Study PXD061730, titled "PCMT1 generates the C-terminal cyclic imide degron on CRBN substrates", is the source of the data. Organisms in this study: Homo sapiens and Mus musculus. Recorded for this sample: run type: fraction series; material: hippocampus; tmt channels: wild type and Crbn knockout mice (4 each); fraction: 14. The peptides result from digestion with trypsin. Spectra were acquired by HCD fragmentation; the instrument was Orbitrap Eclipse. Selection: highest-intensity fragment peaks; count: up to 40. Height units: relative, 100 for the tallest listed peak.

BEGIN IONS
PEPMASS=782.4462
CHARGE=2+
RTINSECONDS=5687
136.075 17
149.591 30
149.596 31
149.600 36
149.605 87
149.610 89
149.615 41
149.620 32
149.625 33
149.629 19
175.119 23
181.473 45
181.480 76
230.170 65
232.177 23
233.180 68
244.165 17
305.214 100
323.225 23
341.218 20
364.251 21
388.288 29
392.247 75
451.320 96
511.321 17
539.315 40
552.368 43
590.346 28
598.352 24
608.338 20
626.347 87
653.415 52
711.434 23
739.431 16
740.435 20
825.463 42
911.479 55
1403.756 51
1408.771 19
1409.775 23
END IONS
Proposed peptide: [TMTpro]-SFSIGDTTK[TMTpro], probability 0.99
PTMs: a TMTpro tag on the N-terminus and a TMTpro tag on K9
Elemental formula: C57[13C]14H116N12[15N]4O22
Intensity explained: 43%
Taxon: Mus musculus
Residues whose order the peaks leave open: G5-D6
Fragment assignments: 305.214 intact tag; 364.251 a1; 392.247 b1; 451.320 y1; 511.321 a2; 539.315 b2; 552.368 y2; 598.352 a3; 608.338 b3-H2O; 626.347 b3; 653.415 y3; 711.434 a4; 739.431 b4; 825.463 y5; 911.479 b6